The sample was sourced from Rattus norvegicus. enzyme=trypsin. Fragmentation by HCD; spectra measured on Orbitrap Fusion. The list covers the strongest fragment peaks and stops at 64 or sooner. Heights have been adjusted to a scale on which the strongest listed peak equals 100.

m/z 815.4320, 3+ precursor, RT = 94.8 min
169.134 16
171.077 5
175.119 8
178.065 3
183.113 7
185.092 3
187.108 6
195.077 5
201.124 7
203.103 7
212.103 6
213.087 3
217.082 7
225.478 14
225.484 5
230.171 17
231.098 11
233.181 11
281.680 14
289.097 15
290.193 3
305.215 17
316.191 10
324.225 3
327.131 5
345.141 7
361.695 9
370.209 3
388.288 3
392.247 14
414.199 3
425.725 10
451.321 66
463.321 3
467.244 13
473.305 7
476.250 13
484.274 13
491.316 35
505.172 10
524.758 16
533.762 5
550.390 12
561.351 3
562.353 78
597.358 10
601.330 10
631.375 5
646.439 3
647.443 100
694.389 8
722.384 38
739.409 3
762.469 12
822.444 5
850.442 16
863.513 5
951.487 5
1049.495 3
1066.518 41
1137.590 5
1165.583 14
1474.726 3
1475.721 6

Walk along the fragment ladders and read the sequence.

Neutral precursor mass: 2443.274 Da, from m/z 815.4320 at charge 3+.

We read the y series from the C-terminus, starting from water plus a proton (19.018):
y1 451.321: +432.303 = K(+304.21)
y2 550.390: +99.069 = V
y3 647.443: +97.053 = P
y4 762.469: +115.026 = D
y5 863.513: +101.044 = T
From the last y ion to the intact peptide (MH+): 1580.77 = a stretch of undetermined residues

b ions: N-terminus first, starting mass one proton (1.007):
b1 392.247: +391.240 = S with the terminal +304.21
b2 491.316: +99.069 = V
b3 562.353: +71.037 = A
b4 722.384: +160.031 = C(+57.02)
b5 850.442: +128.058 = Q
b6 951.487: +101.045 = T
b7 1066.518: +115.031 = D
b8 1165.583: +99.065 = V

Joining the ladders at b 1165.583 and y 863.513: 416.19 = a stretch of undetermined residues

What the steps support is (tmtpro)-SVAC(cam)QTDV(416.19 Da)TDPVK(tmtpro); they leave the rest open.

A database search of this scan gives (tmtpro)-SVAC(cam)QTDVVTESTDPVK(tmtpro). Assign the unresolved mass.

VTES accounts for the 416.19 gap (calc. 416.191).
Peptide mass: 2443.276 Da (calculated).

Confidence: very strong, 99%
Fragment annotation: 647.443 y3, 562.353 b3, 451.321 y1, 1066.518 b7, 722.384 b4, 491.316 b2, 305.215 cleaved tag, 850.442 b5, 289.097 internal C(cam)Q, 392.247 b1, 1165.583 b8, 762.469 y4, 550.390 y2, 231.098 internal TE, 505.172 internal C(cam)QTD, 694.389 a4, 183.113 internal VT-H2O, 217.082 internal TD, 203.103 internal TE-CO, 201.124 internal VT, 345.141 internal QTD, 473.305 b2-H2O, 951.487 b6, 822.444 a5, 1137.590 a8, 327.131 internal QTD-H2O, 863.513 y5, 324.225 y3^2, 185.092 internal DP-CO, 213.087 internal DP, 463.321 a2, 1049.495 b7-NH3